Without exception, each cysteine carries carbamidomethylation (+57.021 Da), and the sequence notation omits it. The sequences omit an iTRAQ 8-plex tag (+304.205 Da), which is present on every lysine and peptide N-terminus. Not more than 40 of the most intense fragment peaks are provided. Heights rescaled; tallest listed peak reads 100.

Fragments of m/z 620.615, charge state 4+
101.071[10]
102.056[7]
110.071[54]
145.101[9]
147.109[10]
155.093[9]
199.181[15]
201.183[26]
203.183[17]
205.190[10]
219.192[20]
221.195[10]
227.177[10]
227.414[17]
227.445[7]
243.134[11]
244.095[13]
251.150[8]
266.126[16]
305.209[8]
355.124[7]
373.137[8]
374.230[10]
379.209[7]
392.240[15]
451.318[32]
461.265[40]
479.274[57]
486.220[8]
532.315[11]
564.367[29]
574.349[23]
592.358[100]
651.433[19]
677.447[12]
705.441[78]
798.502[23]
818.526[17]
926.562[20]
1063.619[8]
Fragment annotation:
imm(Q) 101.071
imm(E) 102.056
imm(H) 110.071
int LL-CO 199.181
int LL 227.177
int LE 243.134
int DQ 244.095
int LH 251.150
int HQ 266.126
cleaved tag 305.209
int EDQ-H2O 355.124
int EDQ 373.137
int QLH 379.209
b1 392.240
y1 451.318
b2-H2O 461.265
b2 479.274
int LEDQ 486.220
y6²⁺ 532.315
a3 564.367
b3-H2O 574.349
b3 592.358
y3 651.433
a4 677.447
b4 705.441
y4 798.502
b5 818.526
y5 926.562
y6 1063.619
Interpretation: SSLLLLEDQLHQFSLK
Confidence in the match: confident, 99%
Bond coverage: 10 of 15 | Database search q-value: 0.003 | Measured neutral mass: 2478.431 Da | Peptide ends: one end was not made by the enzyme

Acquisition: The sample analysed here came from Capra hircus. Conditions of this sample: strain: Anhui white goat; material: ovary; itraq mix: prepubertal and pubertal ovaries. Enzymatic digestion was performed using trypsin. The measurements were made on Q Exactive HF.